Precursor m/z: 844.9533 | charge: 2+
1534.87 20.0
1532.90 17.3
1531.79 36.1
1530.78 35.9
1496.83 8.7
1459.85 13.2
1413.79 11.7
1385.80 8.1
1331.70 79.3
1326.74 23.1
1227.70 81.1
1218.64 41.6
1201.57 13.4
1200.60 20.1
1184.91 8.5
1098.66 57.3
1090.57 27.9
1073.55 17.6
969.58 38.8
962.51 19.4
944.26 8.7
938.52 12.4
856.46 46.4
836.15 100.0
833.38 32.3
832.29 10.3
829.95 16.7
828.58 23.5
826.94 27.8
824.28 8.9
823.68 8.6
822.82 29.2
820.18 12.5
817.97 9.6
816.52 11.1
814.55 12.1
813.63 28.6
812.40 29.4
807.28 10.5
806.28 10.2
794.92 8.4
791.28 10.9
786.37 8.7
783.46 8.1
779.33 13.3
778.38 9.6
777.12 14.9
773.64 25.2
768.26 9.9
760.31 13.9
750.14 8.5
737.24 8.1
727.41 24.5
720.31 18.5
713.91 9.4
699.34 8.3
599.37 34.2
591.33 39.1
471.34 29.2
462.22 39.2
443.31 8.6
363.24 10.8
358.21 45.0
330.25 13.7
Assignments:
- y3 +STR, 363.24
- y4 +V, 462.22
- y5 +E, 591.33
- y6 +E, 720.31
- y7 +L, 833.38
- y8 +E, 962.51
- y9 +Q, 1090.57
- y10 +Q, 1218.64
- y11 +L, 1331.70
- b1 +(+229.16)-Q, 358.21
- b2 +L, 471.34
- b3 +Q, 599.37
- b4 +Q, 727.41
- b5 +E, 856.46
- b6 +L, 969.58
- b7 +E, 1098.66
- b8 +E, 1227.70
- b9 +V, 1326.74
- b10 +S, 1413.79
- y9-NH3, 1073.55
- y10-H2O, 1200.60
- b11-H2O, 1496.83
- a1, 330.25
- a2, 443.31
- a5, 828.58
- a10, 1385.80
- parent-H2O++, 836.15
Match: (+229.16)-QLQQELEEVSTR
Posterior probability: 0.99
Close rivals: none
Modified residues: a TMT 6/10/11-plex tag on the N-terminus | Precursor error: -1.4 ppm | Intensity explained: 62% | Bonds covered: 10 of 11 | Protein match: Apolipoprotein A-V (Apoa5, Q9QUH3) | Taxon: Rattus norvegicus | Stretches of unproven order: T11-R12

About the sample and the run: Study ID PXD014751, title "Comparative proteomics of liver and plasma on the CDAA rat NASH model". Origin (species): Rattus norvegicus. Experimental condition: strain: Han Wistar (RjHan:WI); time: 12 weeks on diet; diet: CDAA and CSAA animals mixed in one TMT plex. The protein sample was treated with trypsin for digestion. Mass spectrometer: Orbitrap Fusion Lumos. Fragmentation method: CID. Fragment masses are of low resolution, good to about 0.5 m/z.